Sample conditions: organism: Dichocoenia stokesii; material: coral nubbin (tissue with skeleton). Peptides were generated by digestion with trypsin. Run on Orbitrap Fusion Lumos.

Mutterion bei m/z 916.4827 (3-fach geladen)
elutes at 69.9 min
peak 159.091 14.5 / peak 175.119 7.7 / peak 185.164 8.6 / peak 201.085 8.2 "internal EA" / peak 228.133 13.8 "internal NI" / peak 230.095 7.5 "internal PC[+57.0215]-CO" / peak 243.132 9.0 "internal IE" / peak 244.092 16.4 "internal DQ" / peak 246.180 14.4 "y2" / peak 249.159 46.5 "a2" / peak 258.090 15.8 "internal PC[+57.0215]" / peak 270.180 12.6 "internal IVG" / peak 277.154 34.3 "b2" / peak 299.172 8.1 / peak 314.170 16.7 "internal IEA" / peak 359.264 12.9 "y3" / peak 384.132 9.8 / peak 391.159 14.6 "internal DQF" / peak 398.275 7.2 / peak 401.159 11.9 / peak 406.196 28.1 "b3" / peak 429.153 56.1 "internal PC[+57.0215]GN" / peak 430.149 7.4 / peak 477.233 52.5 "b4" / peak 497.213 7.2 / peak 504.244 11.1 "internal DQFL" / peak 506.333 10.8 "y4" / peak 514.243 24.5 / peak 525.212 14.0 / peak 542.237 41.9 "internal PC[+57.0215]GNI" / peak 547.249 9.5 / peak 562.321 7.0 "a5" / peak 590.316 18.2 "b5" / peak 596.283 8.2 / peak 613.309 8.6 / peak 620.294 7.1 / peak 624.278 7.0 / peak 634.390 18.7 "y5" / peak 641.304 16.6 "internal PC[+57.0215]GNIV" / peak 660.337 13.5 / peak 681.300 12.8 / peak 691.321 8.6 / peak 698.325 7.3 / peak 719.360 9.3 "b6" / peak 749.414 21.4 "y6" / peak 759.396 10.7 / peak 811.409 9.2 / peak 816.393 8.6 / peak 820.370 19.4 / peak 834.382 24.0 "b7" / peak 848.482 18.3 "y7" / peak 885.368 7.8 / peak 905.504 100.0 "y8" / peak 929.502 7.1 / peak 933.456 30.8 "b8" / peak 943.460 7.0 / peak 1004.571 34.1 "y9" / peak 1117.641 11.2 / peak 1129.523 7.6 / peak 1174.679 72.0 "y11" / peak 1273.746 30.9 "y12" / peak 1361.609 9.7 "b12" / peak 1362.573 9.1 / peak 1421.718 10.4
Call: YIEAIEDVPC[+57.0215]GNIVGLVGVDQFLVK, near certain, 99%
Modifications: carbamidomethylation on C10
Precursor error: +0.4 ppm
Precursor neutral mass: 2746.426 Da
Order not shown by the fragments: Y1-I2, P9-N12, G15-L16, V24-K25